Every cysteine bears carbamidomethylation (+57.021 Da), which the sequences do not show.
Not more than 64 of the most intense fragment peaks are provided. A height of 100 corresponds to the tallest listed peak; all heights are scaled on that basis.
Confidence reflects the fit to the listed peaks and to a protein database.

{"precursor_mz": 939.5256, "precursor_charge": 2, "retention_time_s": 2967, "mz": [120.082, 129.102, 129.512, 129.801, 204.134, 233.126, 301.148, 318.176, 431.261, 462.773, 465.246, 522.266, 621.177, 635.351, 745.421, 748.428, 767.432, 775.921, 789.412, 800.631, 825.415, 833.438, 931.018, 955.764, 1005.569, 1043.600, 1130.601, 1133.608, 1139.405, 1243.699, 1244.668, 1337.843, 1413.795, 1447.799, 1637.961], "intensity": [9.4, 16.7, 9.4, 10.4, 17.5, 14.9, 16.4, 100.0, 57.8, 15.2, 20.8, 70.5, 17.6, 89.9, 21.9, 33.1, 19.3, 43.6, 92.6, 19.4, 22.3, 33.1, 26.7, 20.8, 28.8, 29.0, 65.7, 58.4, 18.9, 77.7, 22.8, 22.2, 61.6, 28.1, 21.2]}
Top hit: LVDHGILSGIQTNVINGK 0.99
PTMs: none
Molecular formula: C82H140N24O26
Bond coverage: 12 of 17
Precursor neutral mass: 1877.037 Da
Labelled peaks:
129.102 → y1-H2O
204.134 → y2
301.148 → y3-NH3
318.176 → y3
431.261 → y4
465.246 → b4
522.266 → b5
635.351 → b6
745.421 → y7
748.428 → b7
767.432 → y15-NH3 2+
775.921 → y15 2+
833.438 → y16 2+
931.018 → prec-NH3 2+
1005.569 → b10
1043.600 → y10
1130.601 → y11
1243.699 → y12
1413.795 → y14
1447.799 → b14

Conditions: The sample is from Homo sapiens. Fragmentation used: HCD.